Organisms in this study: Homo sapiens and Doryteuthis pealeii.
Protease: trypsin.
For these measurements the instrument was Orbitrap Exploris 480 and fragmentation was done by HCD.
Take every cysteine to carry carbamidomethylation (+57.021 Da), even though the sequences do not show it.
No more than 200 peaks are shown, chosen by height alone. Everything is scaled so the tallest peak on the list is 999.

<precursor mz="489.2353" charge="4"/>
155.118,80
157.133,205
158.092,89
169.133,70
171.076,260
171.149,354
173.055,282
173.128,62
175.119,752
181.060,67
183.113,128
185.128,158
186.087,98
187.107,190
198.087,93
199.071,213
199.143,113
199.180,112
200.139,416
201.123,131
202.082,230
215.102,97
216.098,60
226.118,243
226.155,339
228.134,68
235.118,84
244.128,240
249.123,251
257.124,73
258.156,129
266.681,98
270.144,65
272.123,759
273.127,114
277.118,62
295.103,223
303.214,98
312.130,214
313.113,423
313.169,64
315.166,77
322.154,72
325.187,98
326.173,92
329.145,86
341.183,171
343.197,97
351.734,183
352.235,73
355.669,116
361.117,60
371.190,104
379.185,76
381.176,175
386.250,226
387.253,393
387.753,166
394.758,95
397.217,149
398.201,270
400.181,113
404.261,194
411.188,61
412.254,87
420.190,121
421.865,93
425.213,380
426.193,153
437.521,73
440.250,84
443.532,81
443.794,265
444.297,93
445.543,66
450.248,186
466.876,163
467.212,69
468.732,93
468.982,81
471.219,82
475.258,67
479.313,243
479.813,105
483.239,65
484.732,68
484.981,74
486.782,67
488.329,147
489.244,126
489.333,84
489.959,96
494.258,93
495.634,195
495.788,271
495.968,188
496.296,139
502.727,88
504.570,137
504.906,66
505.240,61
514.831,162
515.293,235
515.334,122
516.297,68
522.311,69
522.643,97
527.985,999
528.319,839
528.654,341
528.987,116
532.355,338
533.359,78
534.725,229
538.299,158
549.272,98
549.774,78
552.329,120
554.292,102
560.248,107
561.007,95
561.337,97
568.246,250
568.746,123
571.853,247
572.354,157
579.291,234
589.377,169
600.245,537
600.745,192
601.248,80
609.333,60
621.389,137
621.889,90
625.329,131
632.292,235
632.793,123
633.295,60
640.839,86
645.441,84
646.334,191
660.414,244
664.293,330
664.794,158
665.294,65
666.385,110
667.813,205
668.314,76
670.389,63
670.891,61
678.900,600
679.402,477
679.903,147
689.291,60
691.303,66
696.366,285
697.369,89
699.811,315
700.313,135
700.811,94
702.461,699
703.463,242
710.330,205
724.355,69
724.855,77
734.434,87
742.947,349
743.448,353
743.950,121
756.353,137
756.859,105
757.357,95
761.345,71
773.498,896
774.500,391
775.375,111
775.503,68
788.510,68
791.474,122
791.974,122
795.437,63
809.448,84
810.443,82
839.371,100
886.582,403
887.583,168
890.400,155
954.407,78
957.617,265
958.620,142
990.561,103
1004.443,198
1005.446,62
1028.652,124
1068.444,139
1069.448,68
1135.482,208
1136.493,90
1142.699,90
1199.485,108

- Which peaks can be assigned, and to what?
  175.119 y1 +R; 322.154 y2 +M[Oxidation]; 450.248 y3 +K; 579.291 y4 +E; 710.330 y5 +M; 355.669 y5^2+; 839.371 y6 +E; 420.190 y6^2+; 954.407 y7 +D; 1068.444 y8 +N; 534.725 y8^2+; 1199.485 y9 +M; 600.245 y9^2+; 664.293 y10^2+ +K; 699.811 y11^2+ +A; 466.876 y11^3+; 756.353 y12^2+ +L; 504.570 y12^3+; 216.098 b2 +QS; 890.400 b15^2+; 158.092 y1-17; 258.156 y2-64; 386.250 y3-64; 515.293 y4-64; 646.334 y5-64; 775.375 y6-64; 411.188 y6-18^2+; 1004.443 y8-64; 502.727 y8-64^2+; 1135.482 y9-64; 568.246 y9-64^2+; 632.292 y10-64^2+; 667.813 y11-64^2+; 691.303 y11-17^2+; 724.355 y12-64^2+; 198.087 b2-18; 199.071 b2-17; 312.130 b3-18; 313.113 b3-17; 425.213 b4-18; 426.193 b4-17; 538.299 b5-18; 609.333 b6-18; 549.272 b10-18^2+; 484.732 precursor-18^4+; 484.981 precursor-17^4+; 315.166 int. SNI; 361.117 int. MND; 412.254 int. NILA; 467.212 y11^3+ isotope; 504.906 y12^3+ isotope; 505.240 y12^3+ 2nd isotope; 516.297 y4-64 isotope; 549.774 b10-18^2+ isotope; 568.746 y9-64^2+ isotope; 600.745 y9^2+ isotope; 601.248 y9^2+ 2nd isotope; 632.793 y10-64^2+ isotope; 633.295 y10-64^2+ 2nd isotope; 664.794 y10^2+ isotope; 665.294 y10^2+ 2nd isotope; 668.314 y11-64^2+ isotope; 700.313 y11^2+ isotope; 700.811 y11^2+ 2nd isotope; 724.855 y12-64^2+ isotope; 756.859 y12^2+ isotope; 757.357 y12^2+ 2nd isotope; 1005.446 y8-64 isotope; 1069.448 y8 isotope; 1136.493 y9-64 isotope

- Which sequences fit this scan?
  - QSNILAKMNDEMEKM[Oxidation]R [very high]

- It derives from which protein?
  60 kDa neurofilament protein (Q01240, Doryteuthis pealeii), residues 230 to 245 (shared; other genes: 2).

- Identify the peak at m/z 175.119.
  Ion: y1. m/z: 175.119. Corresponds to the last residue (R), charge 1+.